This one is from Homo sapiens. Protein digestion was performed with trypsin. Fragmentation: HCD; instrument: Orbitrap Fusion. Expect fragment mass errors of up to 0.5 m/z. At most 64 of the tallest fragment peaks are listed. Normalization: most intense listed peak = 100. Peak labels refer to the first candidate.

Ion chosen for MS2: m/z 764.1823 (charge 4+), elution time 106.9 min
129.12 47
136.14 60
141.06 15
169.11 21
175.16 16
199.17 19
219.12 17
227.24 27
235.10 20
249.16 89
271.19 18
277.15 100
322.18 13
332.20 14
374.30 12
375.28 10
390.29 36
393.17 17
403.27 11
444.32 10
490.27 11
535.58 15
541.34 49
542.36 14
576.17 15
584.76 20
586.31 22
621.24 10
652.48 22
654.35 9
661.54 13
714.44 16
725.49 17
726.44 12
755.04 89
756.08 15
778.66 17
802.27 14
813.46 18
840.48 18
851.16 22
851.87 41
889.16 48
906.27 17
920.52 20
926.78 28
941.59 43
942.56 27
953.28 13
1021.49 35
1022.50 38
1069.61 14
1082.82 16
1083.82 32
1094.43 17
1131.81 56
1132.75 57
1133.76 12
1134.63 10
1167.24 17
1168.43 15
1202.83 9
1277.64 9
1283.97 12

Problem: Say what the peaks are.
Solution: 136.14 (immonium Y), 175.16 (y1), 249.16 (a2), 271.19 (y2-NH3 or y5++), 277.15 (b2), 390.29 (b3), 444.32 (y4), 535.58 (y10++), 541.34 (y5), 542.36 (y5 iso1), 654.35 (y6), 725.49 (y7), 755.04 (y20+++), 778.66 (y21+++), 802.27 (y22+++), 840.48 (y8), 889.16 (y24+++), 906.27 (y16++), 926.78 (y25+++), 941.59 (y9), 942.56 (y9 iso1), 1069.61 (y10), 1131.81 (y20++), 1167.24 (y21++), 1202.83 (y22++), 1283.97 (y12)

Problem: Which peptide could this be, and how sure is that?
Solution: LYILFAAPPEKDILWDVKTDALPGVLR, 0.99